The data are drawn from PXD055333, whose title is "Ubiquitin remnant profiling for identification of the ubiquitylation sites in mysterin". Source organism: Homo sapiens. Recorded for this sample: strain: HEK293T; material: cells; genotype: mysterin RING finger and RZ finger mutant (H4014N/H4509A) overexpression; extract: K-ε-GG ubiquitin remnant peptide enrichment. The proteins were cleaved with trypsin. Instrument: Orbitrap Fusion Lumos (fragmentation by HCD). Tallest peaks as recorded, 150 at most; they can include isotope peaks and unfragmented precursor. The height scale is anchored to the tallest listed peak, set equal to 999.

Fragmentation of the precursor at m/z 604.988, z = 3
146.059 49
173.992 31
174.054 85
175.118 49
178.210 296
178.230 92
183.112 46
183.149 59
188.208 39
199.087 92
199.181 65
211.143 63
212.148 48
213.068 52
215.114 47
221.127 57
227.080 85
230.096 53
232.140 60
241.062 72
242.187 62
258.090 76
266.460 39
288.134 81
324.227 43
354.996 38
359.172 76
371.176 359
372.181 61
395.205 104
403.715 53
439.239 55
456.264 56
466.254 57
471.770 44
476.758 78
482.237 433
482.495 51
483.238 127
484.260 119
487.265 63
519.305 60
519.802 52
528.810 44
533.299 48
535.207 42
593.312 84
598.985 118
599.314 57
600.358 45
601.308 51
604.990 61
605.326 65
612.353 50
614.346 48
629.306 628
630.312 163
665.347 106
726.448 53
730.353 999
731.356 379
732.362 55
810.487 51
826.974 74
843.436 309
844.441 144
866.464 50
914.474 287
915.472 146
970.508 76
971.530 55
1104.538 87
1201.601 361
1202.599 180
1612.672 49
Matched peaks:
- y1+, 175.118
- internal PL-CO, 183.149
- internal PL, 211.143
- y2-NH3+, 215.114
- a2+, 230.096
- y2+, 232.140
- internal LK, 242.187
- b2+, 258.090
- internal PW(kyn), 288.134
- internal PLL, 324.227
- internal PW(kyn)A, 359.172
- b3+, 371.176
- b3+ 13C, 372.181
- y3+, 395.205
- a4+, 456.264
- b4-H2O+, 466.254
- b8-H2O++, 476.758
- y4+, 482.237
- y4+ 13C, 483.238
- b4+, 484.260
- internal KPW(kyn)A, 487.265
- b9-H2O++, 533.299
- precursor-H2O+++, 598.985
- precursor-H2O+++ 13C, 599.314
- y10++, 601.308
- precursor+++, 604.990
- precursor+++ 13C, 605.326
- b5+, 612.353
- y5+, 629.306
- y5+ 13C, 630.312
- y11++, 665.347
- y6+, 730.353
- y6+ 13C, 731.356
- y6+ 13C2, 732.362
- y14++, 826.974
- y7+, 843.436
- y7+ 13C, 844.441
- y8+, 914.474
- y8+ 13C, 915.472
- b8+, 970.508
- y9+, 1104.538
- y10+, 1201.601
- y10+ 13C, 1202.599
Sequence: C(cam)PLLKPW(kyn)ALTFSYGR (confidence 0.90)
Chemical formula: C85H129N21O21S; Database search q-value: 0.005; Source protein: Fructose-bisphosphate aldolase A (ALDOA, P04075); Residues: 290-304; Protein's organism: Homo sapiens